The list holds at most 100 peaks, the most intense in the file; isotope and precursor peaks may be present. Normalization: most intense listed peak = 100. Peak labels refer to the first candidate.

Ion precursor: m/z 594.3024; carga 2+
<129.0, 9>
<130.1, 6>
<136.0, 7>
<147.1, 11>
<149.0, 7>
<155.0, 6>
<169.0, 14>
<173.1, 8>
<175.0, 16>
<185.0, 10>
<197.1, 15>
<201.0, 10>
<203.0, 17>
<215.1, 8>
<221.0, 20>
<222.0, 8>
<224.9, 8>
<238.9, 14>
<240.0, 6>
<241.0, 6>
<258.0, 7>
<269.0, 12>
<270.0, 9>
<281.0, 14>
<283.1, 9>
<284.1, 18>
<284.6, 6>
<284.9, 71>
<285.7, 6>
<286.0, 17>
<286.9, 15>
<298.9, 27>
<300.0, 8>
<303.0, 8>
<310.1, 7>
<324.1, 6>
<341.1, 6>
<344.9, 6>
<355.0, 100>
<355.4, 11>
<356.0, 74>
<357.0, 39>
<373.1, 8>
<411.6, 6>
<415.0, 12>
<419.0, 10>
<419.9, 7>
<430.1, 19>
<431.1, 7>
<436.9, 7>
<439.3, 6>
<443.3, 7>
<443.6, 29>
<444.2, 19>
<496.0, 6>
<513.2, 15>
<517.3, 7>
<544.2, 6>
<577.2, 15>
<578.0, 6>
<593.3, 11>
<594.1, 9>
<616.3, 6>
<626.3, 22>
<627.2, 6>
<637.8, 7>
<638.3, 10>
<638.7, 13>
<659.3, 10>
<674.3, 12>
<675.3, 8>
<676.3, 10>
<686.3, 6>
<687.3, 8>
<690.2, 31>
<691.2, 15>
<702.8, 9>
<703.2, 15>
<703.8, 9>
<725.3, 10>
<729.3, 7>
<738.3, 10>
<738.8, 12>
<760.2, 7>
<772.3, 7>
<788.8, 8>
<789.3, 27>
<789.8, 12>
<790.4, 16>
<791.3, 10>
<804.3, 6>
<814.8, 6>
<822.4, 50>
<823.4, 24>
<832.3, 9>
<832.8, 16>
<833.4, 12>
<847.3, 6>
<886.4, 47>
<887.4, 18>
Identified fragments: y1+ +K (147.1), y3+ +PE (373.1), y4+ +G (430.1), y5+ +M(ox) (577.2), y6+ +L (690.2), y7+ +V (789.3), y8+ +P (886.4), y8++ (443.6), b2+ +DS (203.0), y1-H2O+ (129.0), y2-H2O+ (258.0), y7-NH3+ (772.3), b2-H2O+ (185.0), b3-H2O+ (284.1), a2+ (175.0), y4+ isotope (431.1), y5+ isotope (578.0), y6+ isotope (691.2), y8+ isotope (887.4)
Candidates, best first:
1) DSVPVLM(ox)GPEK (confidence 99%)
Monoisotopic mass: 1186.5904 Da; Explained intensity: 22%; Bond coverage: 8 of 10

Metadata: Sample from Trichodesmium erythraeum IMS101. Recorded for this sample: strain: IMS101. Proteins were subjected to digestion with trypsin. The mass spectrometer used for acquisition was Orbitrap Fusion. Fragment tolerance: 0.5 m/z.